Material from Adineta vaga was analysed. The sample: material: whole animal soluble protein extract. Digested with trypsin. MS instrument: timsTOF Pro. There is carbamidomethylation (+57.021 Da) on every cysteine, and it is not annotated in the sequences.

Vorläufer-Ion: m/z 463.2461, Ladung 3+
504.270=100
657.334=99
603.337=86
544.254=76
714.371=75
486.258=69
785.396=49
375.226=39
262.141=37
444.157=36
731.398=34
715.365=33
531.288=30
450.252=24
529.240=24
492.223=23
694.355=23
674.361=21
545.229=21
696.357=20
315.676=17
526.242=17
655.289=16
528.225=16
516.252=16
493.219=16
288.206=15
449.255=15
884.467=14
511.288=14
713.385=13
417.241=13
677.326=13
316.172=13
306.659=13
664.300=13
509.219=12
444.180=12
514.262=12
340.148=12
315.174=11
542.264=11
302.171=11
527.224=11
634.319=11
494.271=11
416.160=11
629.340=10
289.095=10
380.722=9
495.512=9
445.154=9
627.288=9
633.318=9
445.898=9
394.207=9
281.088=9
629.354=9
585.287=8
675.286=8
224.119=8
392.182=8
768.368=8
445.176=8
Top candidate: KHDYLQVEIDK (prob. 50%) / KHDYIQVEIDK (prob. 50%)
Measured neutral mass: 1386.716 Da
Peak assignments (first sequence):
504.270=100 <y4>
657.334=99 <b5>
603.337=86 <y5>
544.254=76 <b4>
714.371=75 <y6-NH3>
486.258=69 <y4-H2O>
785.396=49 <b6>
375.226=39 <y3>
262.141=37 <y2>
444.157=36 <unknown>
731.398=34 <y6>
715.365=33 <unknown>
531.288=30 <unknown>
450.252=24 <unknown>
529.240=24 <int HDYL>
492.223=23 <unknown>
694.355=23 <unknown>
674.361=21 <unknown>
545.229=21 <unknown>
696.357=20 <unknown>
315.676=17 <unknown>
526.242=17 <b4-H2O>
655.289=16 <unknown>
528.225=16 <unknown>
516.252=16 <unknown>
493.219=16 <unknown>
288.206=15 <unknown>
449.255=15 <unknown>
884.467=14 <b7>
511.288=14 <unknown>
713.385=13 <y6-H2O>
417.241=13 <unknown>
677.326=13 <unknown>
316.172=13 <unknown>
306.659=13 <unknown>
664.300=13 <unknown>
509.219=12 <unknown>
444.180=12 <unknown>
514.262=12 <unknown>
340.148=12 <unknown>
315.174=11 <unknown>
542.264=11 <unknown>
302.171=11 <y5^2+>
527.224=11 <b4-NH3>
634.319=11 <unknown>
494.271=11 <unknown>
416.160=11 <int HDY>
629.340=10 <a5>
289.095=10 <unknown>
380.722=9 <unknown>
495.512=9 <unknown>
445.154=9 <unknown>
627.288=9 <unknown>
633.318=9 <unknown>
445.898=9 <unknown>
394.207=9 <unknown>
281.088=9 <unknown>
629.354=9 <unknown>
585.287=8 <unknown>
675.286=8 <unknown>
224.119=8 <unknown>
392.182=8 <int DYL>
768.368=8 <b6-NH3>
445.176=8 <unknown>